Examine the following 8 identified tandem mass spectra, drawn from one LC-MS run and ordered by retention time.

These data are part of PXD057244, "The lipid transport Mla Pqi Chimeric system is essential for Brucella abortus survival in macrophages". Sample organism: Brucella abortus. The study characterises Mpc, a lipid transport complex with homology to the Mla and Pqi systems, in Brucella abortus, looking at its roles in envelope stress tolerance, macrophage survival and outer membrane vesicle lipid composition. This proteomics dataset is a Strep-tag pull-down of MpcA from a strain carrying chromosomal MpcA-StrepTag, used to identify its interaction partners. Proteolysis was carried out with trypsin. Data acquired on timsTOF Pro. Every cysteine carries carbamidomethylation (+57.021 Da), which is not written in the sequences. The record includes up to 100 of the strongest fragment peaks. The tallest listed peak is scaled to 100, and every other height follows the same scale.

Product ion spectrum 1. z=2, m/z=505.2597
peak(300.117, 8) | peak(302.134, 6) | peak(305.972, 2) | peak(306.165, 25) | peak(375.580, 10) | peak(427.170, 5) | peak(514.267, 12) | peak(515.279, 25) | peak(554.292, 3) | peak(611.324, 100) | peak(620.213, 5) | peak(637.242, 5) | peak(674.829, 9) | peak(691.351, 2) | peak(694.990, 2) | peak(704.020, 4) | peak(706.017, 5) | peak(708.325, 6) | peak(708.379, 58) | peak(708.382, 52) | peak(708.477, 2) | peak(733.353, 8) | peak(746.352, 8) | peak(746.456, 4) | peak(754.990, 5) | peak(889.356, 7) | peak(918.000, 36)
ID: SDVPPPNQR (highly likely)
Measured neutral mass: 1008.505 Da
Labelled peaks: 302.13 = b3; 306.17 = y5^2+; 514.27 = y4; 611.32 = y5; 691.35 = y6-17; 708.38 = y6

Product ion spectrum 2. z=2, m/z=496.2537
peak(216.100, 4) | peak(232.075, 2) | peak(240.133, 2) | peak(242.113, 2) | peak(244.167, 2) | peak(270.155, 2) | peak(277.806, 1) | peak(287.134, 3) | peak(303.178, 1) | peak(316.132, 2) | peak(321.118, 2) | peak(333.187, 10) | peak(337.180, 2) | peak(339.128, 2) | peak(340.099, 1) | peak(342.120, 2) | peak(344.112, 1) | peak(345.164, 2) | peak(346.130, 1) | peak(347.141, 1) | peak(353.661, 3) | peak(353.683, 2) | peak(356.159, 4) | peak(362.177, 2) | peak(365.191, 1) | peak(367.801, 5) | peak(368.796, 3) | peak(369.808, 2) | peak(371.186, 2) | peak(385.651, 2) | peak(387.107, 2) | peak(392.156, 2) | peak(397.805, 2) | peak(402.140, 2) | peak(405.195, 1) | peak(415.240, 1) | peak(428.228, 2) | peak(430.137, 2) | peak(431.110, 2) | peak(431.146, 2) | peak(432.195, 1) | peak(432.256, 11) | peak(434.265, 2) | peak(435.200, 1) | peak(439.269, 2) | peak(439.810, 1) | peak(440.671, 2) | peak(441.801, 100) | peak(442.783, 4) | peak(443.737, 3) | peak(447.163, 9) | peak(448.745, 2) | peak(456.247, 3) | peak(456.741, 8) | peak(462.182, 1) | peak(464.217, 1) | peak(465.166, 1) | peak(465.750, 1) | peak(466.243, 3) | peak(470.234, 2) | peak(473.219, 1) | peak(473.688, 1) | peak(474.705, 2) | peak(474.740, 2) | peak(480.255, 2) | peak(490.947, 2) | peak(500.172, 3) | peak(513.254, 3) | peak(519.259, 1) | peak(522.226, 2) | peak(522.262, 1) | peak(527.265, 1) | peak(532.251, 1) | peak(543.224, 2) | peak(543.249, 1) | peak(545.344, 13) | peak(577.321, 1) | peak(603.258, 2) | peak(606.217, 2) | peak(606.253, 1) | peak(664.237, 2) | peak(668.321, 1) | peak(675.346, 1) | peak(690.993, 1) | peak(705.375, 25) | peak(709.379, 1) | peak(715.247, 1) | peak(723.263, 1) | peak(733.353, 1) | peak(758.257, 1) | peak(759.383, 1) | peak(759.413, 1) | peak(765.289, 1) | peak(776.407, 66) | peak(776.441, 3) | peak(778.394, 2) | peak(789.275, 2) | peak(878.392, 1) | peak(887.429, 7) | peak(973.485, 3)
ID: SQACLVSAR (almost certain)
Measured neutral mass: 990.493 Da
Labelled peaks: 216.10 = b2; 287.13 = b3; 333.19 = y3; 430.14 = b4-17; 432.26 = y4; 443.74 = y8-18^2+; 447.16 = b4; 473.22 = internal QACL; 543.22 = b5-17; 545.34 = y5; 705.38 = y6; 759.38 = y7-17; 776.41 = y7; 887.43 = y8-17

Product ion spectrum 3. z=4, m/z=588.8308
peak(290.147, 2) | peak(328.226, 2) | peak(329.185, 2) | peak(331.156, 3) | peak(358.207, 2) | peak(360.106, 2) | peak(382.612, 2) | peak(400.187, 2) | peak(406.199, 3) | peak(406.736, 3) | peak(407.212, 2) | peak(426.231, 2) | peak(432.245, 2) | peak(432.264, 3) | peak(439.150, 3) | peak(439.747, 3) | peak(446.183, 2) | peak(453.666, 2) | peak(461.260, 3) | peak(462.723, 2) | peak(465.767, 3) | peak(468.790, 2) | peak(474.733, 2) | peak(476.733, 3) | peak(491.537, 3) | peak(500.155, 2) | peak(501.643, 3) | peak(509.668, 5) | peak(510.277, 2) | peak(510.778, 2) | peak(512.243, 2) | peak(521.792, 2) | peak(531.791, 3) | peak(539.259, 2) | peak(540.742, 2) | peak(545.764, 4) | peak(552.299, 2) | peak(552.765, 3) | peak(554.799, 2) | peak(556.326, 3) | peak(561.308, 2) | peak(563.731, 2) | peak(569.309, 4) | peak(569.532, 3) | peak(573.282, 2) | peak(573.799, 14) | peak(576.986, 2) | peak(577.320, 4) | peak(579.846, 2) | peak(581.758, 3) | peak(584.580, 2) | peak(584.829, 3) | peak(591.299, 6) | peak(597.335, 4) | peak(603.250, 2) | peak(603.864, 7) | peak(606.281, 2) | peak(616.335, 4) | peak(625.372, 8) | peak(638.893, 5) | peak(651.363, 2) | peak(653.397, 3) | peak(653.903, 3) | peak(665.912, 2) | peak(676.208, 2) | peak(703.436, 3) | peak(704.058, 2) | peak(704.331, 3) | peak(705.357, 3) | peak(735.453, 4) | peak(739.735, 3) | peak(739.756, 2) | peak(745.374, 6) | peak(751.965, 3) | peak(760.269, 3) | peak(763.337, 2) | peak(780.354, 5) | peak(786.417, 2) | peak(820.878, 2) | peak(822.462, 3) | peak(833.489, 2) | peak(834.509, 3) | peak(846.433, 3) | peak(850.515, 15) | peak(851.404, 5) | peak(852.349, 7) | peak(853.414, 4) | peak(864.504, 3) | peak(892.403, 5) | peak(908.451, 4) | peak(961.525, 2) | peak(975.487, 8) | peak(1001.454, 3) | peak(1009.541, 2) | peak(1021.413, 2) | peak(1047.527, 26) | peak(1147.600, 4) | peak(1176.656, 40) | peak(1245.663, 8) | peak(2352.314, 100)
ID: HVEREEAPVVVEKPKPAVNPK (highly likely)
Measured neutral mass: 2351.294 Da
Labelled peaks: 358.21 = y3; 474.73 = b8^2+; 573.80 = b10^2+; 584.58 = precursor-17^4+; 584.83 = precursor-17^4+ isotope; 603.86 = y11^2+; 625.37 = y6; 653.40 = y12^2+; 653.90 = y12^2+ isotope; 763.34 = b6-17; 780.35 = b6; 833.49 = y8-17; 850.52 = y8; 851.40 = b7; 1047.53 = b9; 1176.66 = precursor^2+; 1245.66 = b11; 2352.31 = precursor

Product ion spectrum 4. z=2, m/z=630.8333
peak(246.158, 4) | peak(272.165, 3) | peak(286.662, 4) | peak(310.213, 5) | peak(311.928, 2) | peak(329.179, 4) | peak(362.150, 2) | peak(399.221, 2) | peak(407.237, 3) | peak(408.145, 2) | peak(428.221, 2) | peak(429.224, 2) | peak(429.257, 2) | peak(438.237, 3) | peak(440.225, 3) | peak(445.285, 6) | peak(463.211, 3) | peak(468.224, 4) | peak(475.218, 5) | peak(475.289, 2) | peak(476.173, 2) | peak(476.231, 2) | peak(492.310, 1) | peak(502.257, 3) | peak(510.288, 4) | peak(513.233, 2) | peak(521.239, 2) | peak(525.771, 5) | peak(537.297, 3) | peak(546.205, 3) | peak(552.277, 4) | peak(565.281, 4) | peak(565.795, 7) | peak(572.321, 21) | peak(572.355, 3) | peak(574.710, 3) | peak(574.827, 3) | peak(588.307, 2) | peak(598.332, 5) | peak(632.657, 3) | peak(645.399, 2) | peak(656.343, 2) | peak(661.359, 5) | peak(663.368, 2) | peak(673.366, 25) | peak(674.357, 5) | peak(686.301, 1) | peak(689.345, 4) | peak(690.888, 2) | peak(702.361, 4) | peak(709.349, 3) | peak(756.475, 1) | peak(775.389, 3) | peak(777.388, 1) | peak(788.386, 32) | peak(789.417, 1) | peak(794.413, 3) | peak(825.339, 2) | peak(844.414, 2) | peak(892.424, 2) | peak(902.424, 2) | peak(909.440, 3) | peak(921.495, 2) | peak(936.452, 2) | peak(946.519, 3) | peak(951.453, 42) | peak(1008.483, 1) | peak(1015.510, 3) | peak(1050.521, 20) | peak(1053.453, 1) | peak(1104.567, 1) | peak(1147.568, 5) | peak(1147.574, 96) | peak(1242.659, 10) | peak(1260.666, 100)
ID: LPVYDTPQATR (almost certain)
Measured neutral mass: 1259.652 Da
Labelled peaks: 286.66 = y5^2+; 310.21 = b3; 475.22 = internal PVYD; 476.23 = y8^2+; 525.77 = y9^2+; 565.28 = y10-18^2+; 572.32 = y5; 588.31 = b5; 656.34 = y6-17; 661.36 = a6; 673.37 = y6; 689.35 = b6; 788.39 = y7; 951.45 = y8; 1050.52 = y9; 1147.57 = y10; 1260.67 = precursor

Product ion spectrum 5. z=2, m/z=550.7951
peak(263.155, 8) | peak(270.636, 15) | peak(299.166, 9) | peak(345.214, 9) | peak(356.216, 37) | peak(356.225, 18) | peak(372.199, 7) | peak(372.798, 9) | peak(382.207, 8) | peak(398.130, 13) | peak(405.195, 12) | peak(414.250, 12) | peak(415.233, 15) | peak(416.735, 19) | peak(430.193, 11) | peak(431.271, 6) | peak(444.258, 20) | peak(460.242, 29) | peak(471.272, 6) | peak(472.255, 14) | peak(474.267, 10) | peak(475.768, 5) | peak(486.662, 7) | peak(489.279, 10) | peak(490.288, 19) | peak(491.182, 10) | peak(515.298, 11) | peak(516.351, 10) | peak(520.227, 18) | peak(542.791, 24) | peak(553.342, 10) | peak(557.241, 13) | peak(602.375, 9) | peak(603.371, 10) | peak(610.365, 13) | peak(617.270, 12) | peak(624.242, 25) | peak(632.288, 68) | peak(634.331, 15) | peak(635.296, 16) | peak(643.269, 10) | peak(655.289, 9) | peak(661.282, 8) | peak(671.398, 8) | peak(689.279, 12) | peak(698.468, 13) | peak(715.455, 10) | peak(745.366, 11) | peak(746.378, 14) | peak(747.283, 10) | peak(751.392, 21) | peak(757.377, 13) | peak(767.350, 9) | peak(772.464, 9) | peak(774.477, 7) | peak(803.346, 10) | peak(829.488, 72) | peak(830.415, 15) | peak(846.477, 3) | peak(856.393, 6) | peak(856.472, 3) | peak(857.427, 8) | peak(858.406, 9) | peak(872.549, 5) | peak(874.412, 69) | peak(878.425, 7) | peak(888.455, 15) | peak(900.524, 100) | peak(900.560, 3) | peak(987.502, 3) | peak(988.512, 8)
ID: ILEIGDDPTK (almost certain)
Measured neutral mass: 1099.576 Da
Labelled peaks: 345.21 = y3; 356.22 = b3; 460.24 = y4; 632.29 = y6; 745.37 = y7; 856.39 = y8-18; 874.41 = y8; 987.50 = y9
Looks chimeric with: TVAGGLLVQSR, charge 2, m/z 550.83; its peaks: 489.28 = y4; 772.46 = y7; 829.49 = y8; 900.52 = y9

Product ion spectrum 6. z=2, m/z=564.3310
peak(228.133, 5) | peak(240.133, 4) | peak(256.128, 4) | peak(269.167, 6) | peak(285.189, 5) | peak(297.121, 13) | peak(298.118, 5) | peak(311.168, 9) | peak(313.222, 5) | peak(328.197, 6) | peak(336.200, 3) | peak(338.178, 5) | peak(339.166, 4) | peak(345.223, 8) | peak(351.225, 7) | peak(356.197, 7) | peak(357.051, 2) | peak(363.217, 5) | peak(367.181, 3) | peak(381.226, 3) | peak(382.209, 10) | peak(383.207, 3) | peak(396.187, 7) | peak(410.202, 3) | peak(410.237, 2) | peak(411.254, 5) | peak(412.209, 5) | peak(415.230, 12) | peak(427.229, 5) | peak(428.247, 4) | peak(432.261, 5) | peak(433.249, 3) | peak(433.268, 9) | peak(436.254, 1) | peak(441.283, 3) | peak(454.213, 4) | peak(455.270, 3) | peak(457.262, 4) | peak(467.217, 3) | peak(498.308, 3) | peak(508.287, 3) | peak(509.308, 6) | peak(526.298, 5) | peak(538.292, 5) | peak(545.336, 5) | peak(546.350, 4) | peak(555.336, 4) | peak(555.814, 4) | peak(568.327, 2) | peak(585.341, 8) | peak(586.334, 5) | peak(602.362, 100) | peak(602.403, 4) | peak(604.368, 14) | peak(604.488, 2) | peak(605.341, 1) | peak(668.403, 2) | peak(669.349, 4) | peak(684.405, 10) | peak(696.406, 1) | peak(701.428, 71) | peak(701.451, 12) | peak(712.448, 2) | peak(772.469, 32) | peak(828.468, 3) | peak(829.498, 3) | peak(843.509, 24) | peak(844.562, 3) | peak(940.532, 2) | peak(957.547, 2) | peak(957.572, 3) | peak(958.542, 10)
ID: GLNAAVGISGLR (almost certain)
Measured neutral mass: 1126.647 Da
Labelled peaks: 228.13 = internal LN; 328.20 = y3-17; 338.18 = b4-18; 339.17 = b4-17; 345.22 = y3; 351.23 = y7^2+; 356.20 = b4; 410.20 = b5-17; 415.23 = y4-17; 427.23 = b5; 432.26 = y4; 508.29 = b6-18; 526.30 = b6; 545.34 = y5; 555.81 = precursor-17^2+; 585.34 = y6-17; 602.36 = y6; 684.41 = y7-17; 696.41 = b8; 701.43 = y7; 772.47 = y8; 843.51 = y9; 940.53 = y10-17; 957.55 = y10

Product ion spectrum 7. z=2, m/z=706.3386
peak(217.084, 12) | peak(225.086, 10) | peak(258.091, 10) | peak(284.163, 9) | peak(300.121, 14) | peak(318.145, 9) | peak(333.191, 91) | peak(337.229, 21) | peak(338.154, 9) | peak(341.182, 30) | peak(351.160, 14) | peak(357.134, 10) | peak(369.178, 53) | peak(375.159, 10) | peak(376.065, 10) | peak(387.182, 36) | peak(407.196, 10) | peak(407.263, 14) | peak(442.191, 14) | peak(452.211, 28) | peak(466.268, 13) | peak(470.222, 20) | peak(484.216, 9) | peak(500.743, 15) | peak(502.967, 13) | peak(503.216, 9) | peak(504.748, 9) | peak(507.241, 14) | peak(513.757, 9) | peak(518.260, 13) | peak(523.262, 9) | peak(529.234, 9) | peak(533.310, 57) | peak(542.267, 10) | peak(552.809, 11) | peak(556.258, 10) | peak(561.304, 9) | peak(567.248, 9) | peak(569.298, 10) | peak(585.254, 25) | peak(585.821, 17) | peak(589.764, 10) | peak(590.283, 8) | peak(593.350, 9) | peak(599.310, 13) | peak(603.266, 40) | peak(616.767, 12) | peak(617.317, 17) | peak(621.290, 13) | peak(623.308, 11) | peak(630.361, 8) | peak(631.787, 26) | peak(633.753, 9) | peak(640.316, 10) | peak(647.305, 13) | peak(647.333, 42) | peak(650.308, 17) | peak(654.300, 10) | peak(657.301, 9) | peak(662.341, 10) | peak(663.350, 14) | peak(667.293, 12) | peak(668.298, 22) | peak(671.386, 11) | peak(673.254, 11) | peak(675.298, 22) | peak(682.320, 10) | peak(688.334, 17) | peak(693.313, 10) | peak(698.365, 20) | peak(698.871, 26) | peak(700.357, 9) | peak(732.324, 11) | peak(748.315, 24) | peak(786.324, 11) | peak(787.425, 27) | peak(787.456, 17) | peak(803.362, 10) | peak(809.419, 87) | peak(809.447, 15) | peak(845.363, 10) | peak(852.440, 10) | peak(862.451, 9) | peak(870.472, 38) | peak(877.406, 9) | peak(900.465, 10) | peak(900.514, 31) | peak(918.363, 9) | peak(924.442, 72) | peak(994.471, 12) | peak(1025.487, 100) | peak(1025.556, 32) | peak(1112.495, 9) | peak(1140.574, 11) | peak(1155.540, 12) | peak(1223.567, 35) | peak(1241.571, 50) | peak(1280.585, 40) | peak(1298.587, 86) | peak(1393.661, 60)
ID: IGSETDFETVWK (almost certain)
Measured neutral mass: 1410.663 Da
Labelled peaks: 217.08 = internal SE; 333.19 = y2; 369.18 = b4-18; 387.18 = b4; 470.22 = b5-18; 533.31 = y4; 585.25 = b6-18; 603.27 = b6; 621.29 = y10^2+; 662.34 = y5; 732.32 = b7-18; 809.42 = y6; 924.44 = y7; 1025.49 = y8; 1223.57 = y10-18; 1241.57 = y10; 1280.59 = y11-18; 1298.59 = y11

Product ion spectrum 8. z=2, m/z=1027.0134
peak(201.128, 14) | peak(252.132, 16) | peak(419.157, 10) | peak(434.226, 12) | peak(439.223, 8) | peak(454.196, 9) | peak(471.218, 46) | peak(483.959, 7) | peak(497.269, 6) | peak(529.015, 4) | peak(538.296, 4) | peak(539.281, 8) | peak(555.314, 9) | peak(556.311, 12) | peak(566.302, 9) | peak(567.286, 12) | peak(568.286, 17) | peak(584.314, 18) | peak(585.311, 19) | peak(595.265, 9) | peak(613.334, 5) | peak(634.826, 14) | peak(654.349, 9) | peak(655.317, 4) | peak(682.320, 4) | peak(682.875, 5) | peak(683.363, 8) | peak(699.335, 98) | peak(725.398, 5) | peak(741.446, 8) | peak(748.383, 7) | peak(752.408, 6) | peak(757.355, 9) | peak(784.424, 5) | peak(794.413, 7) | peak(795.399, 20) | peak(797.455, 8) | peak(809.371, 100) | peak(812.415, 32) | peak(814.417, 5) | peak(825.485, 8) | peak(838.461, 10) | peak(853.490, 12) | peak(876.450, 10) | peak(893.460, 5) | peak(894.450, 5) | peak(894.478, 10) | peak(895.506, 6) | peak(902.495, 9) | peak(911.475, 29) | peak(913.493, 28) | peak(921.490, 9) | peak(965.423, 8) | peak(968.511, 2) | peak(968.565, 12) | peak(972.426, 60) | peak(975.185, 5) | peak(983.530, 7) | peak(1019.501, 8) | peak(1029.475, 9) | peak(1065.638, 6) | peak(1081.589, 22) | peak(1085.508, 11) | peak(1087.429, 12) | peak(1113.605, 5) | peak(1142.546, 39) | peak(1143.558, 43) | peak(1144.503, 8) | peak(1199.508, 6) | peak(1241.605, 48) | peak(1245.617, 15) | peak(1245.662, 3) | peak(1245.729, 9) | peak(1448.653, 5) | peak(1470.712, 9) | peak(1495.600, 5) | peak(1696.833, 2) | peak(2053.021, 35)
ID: DLQNLDIVGIYPDYESAK (almost certain)
Measured neutral mass: 2052.012 Da
Labelled peaks: 434.23 = y4; 454.20 = b4-17; 471.22 = b4; 556.31 = a5; 566.30 = b5-18; 567.29 = b5-17; 584.31 = b5; 699.34 = b6; 784.42 = a7; 794.41 = b7-18; 795.40 = b7-17; 809.37 = y7; 812.42 = b7; 893.46 = b8-18; 894.45 = b8-17; 911.48 = b8; 968.51 = b9; 972.43 = y8; 1081.59 = b10; 1085.51 = y9; 1142.55 = y10; 1143.56 = y10 isotope; 1241.61 = y11; 1696.83 = y15; 2053.02 = precursor